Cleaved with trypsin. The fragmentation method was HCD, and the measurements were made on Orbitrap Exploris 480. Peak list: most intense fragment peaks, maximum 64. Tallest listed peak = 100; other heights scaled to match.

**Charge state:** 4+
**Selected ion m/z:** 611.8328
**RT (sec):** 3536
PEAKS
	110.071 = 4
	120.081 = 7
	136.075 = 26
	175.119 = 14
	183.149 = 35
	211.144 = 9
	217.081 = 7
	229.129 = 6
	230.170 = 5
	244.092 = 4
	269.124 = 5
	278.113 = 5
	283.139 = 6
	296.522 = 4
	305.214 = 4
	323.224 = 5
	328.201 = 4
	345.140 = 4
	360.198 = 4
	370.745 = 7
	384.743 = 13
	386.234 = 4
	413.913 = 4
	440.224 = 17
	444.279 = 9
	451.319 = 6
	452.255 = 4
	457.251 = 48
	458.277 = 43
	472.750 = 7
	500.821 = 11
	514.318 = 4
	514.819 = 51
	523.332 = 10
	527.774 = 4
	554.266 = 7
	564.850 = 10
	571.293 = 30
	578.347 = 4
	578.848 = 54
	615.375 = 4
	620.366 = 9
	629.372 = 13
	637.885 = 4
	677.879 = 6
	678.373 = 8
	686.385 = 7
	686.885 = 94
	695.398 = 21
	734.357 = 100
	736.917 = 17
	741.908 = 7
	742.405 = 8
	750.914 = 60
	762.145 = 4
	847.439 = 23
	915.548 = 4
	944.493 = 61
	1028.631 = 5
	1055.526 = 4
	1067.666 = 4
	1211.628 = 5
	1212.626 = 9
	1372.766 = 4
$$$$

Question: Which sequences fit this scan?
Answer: (tmtpro)-RGHLFLQTDQPIYNPGQR
Chance of being right: 0.99

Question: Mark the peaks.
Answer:
110.071	imm. H
120.081	imm. F
136.075	imm. Y
175.119	y1
183.149	PI-CO internal
211.144	PI internal
217.081	TD internal
229.129	y4^2+
244.092	DQ internal
269.124	NPG internal
278.113	YN internal
283.139	PGQ internal
305.214	intact tag
328.201	b3^2+
345.140	QTD internal
360.198	y3
384.743	b4^2+
386.234	b7^3+
440.224	y4-NH3
457.251	y4
458.277	b5^2+
472.750	y8^2+
514.819	b6^2+
554.266	y5-NH3
571.293	y5
578.848	b7^2+
620.366	b8-H2O^2+
629.372	b8^2+
677.879	b9-H2O^2+
678.373	b9-NH3^2+
686.885	b9^2+
734.357	y6
741.908	b10-H2O^2+
742.405	b10-NH3^2+
750.914	b10^2+
847.439	y7
915.548	b5
944.493	y8
1028.631	b6
1055.526	y9-NH3
1372.766	b9

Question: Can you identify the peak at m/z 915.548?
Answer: The signal at m/z 915.548 corresponds to b5, namely the first 5 residues (RGHLF), charge 1+.

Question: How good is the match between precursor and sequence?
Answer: That is an error of -1.0 ppm, since the calculated m/z is 611.8334.